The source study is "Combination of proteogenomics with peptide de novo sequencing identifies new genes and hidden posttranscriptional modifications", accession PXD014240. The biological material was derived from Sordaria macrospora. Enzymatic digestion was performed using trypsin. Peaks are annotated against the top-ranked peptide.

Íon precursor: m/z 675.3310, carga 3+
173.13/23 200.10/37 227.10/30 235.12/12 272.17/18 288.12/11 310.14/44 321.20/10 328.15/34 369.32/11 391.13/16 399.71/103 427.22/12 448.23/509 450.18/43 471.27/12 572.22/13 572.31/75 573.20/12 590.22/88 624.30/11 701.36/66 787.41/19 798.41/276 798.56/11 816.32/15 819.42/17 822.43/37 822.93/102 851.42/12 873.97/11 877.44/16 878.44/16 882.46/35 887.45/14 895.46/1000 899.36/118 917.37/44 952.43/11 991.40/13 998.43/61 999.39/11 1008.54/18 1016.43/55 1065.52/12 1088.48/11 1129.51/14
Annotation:
272.17: y2
471.27: y4
572.31: y5
701.36: y6
798.41: y7
399.71: y7²⁺
895.46: y8
448.23: y8²⁺
1008.54: y9
200.10: b2
590.22: b5
816.32: b7
917.37: b8
1016.43: b9
1129.51: b10
877.44: y8-H2O
878.44: y8-NH3
572.22: b5-H2O
573.20: b5-NH3
899.36: b8-H2O
952.43: b9-CH4SO
998.43: b9-H2O
1065.52: b10-CH4SO
227.10: PE internal
310.14: PET-H2O internal
328.15: PET internal
391.13: QDM(ox) internal
427.22: PETV internal
624.30: PPETAQ internal
Interpretation: AQQDM(ox)PETVIPPETAQPR [99%]
Modified residues: oxidation on M5; Molecular formula: C85H138N24O31S; Precursor mass error: +1.5 ppm; Explained intensity: 87%; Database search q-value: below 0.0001